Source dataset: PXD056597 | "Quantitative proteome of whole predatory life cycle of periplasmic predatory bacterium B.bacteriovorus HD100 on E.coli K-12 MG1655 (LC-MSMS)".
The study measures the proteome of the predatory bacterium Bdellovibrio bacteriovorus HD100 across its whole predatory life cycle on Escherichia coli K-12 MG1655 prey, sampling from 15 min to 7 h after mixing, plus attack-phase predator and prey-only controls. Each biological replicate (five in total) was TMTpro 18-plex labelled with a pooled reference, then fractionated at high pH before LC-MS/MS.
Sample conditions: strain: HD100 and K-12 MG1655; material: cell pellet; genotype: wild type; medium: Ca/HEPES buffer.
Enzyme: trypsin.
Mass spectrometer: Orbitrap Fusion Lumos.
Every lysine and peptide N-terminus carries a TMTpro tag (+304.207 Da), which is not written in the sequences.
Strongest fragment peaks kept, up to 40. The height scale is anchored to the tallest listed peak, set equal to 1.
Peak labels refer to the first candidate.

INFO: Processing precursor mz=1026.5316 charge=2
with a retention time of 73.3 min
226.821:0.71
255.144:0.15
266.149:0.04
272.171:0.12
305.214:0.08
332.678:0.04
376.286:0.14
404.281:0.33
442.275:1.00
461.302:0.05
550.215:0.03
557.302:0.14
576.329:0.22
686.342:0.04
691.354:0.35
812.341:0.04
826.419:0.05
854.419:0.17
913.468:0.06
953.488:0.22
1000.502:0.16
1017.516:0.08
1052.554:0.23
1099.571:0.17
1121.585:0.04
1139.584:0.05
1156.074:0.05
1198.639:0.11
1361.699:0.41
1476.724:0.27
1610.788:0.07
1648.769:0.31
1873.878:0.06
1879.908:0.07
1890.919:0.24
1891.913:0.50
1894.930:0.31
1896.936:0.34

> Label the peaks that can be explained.
272.171 [y2]; 442.275 [y4]; 557.302 [y5]; 686.342 [y6]; 913.468 [y8]; 1000.502 [y9]; 1099.571 [y10]; 1198.639 [y11]; 1361.699 [y12]; 1476.724 [y13]; 1648.769 [y15]; 404.281 [b1]; 461.302 [b2]; 576.329 [b3]; 691.354 [b4]; 854.419 [b5]; 953.488 [b6]; 1052.554 [b7]; 1139.584 [b8]; 1610.788 [b12]; 255.144 [y2-NH3]; 1121.585 [b8-H2O]; 376.286 [a1]; 826.419 [a5]; 1017.516 [precursor-H2O++]; 305.214 [tag ion]

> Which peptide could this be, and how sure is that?
  VGDDYVVSLNEDGLPR (prob. 0.99)

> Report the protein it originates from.
RNA polymerase sigma-54 factor (rpoN, Q6MPK9), residues 280 to 295.

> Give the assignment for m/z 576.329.
Identity of m/z 576.329: b3 - the first 3 residues (VGD), charge 1+.